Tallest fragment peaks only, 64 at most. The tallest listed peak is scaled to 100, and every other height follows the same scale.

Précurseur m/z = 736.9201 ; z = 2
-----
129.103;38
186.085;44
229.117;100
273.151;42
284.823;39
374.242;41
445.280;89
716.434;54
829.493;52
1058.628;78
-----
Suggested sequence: LDVSGTALATVANIK
ID confidence: 0.90
PTMs: none
Calculated monoisotopic mass: 1471.8246 Da
Share of listed intensity explained: 69%
Protein's organism: Streptococcus pneumoniae
Fragment annotation:
m/z 229.117: b2
m/z 445.280: y4
m/z 1058.628: y11
m/z 716.434: y7
m/z 374.242: y3
m/z 129.103: y1-H2O

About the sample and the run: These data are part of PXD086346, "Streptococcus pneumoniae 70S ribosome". The sample originates from Streptococcus pneumoniae TIGR4. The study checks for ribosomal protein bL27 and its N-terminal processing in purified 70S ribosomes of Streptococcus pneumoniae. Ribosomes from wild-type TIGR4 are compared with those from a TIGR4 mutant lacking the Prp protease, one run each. Sample conditions: strain: TIGR4; material: purified 70S ribosome; genotype: wild type; extract: in-gel trypsin digest, three gel slices. Enzymatic digestion was performed using trypsin. The mass spectrometer was Q Exactive HF.